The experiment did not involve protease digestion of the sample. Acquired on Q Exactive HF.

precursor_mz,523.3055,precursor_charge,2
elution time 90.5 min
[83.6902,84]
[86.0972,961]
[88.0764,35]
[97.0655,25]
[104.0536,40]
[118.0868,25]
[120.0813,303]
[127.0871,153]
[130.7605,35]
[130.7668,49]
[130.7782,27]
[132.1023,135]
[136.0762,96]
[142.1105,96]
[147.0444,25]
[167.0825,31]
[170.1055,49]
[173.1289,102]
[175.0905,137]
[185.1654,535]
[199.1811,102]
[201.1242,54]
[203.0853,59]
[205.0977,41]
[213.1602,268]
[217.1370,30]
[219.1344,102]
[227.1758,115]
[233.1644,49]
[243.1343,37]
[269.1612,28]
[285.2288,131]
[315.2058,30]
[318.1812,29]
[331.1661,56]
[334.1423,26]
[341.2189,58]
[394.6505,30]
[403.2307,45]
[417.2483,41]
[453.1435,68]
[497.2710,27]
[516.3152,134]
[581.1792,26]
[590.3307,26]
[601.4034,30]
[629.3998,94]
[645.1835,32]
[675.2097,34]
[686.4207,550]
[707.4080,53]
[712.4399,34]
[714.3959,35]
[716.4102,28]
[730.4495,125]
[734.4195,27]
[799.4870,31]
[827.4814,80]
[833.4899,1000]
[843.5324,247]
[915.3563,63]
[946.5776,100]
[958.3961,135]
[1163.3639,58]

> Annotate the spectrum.
86.0972: imm(L/I), 104.0536: imm(M), 132.1023: y1, 175.0905: a2, 201.1242: y2-18, 203.0853: b2, 219.1344: y2, 601.4034: y5, 712.4399: y6-18, 714.3959: b6, 730.4495: y6, 799.4870: a7, 827.4814: b7, 843.5324: y7

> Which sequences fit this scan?
1. AMLERLLSL, probability 0.99

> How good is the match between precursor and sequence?
Calculation gives m/z 523.3074, hence an error of -3.5 ppm.

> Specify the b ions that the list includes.
b2, b6 and b7.

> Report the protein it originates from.
Kinesin-like protein KIF22 (KIF22, Q14807), residues 438 to 446.

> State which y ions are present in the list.
y1, y2, y5, y6 and y7.